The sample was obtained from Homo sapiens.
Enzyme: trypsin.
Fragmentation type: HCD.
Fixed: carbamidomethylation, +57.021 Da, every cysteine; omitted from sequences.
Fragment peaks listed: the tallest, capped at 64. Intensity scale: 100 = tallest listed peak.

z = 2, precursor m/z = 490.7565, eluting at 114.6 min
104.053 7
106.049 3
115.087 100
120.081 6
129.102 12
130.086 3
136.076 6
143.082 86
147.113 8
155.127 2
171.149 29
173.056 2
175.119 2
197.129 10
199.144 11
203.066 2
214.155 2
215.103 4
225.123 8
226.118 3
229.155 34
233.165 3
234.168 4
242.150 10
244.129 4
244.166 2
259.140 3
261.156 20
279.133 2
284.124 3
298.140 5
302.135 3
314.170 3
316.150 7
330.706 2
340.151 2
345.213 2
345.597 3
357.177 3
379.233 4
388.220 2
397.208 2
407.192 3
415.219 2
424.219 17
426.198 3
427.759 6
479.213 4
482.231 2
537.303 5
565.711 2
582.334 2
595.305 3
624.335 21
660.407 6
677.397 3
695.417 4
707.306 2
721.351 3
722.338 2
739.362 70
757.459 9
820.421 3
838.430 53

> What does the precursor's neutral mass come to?
It comes to 979.498 Da, via (m/z − 1.00728) × 2.

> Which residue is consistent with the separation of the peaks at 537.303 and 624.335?
A gap of 87.032 fits serine (S), residue mass 87.032.

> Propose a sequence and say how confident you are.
{"[Carbamyl]-VVDSLYNK": 0.99}

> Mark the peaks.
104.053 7 unknown
106.049 3 unknown
115.087 100 a1+
120.081 6 unknown
129.102 12 y1-H2O+
130.086 3 y1-NH3+
136.076 6 Y immonium
143.082 86 b1+
147.113 8 y1+
155.127 2 unknown
171.149 29 unknown
173.056 2 unknown
175.119 2 unknown
197.129 10 unknown
199.144 11 unknown
203.066 2 int. DS
214.155 2 a2+
215.103 4 int. VD
225.123 8 unknown
226.118 3 unknown
229.155 34 unknown
233.165 3 unknown
234.168 4 unknown
242.150 10 b2+
244.129 4 y2-NH3+
244.166 2 unknown
259.140 3 unknown
261.156 20 y2+
279.133 2 unknown
284.124 3 int. VDS-H2O
298.140 5 int. DSL-H2O
302.135 3 int. VDS
314.170 3 unknown
316.150 7 int. DSL
330.706 2 unknown
340.151 2 unknown
345.213 2 unknown
345.597 3 unknown
357.177 3 b3+
379.233 4 unknown
388.220 2 unknown
397.208 2 unknown
407.192 3 y3-NH3+
415.219 2 int. VDSL
424.219 17 y3+
426.198 3 b4-H2O+
427.759 6 unknown
479.213 4 int. DSLY
482.231 2 unknown
537.303 5 y4+
565.711 2 unknown
582.334 2 unknown
595.305 3 unknown
624.335 21 y5+
660.407 6 unknown
677.397 3 unknown
695.417 4 unknown
707.306 2 unknown
721.351 3 y6-H2O+
722.338 2 y6-NH3+
739.362 70 y6+
757.459 9 unknown
820.421 3 y7-H2O+
838.430 53 y7+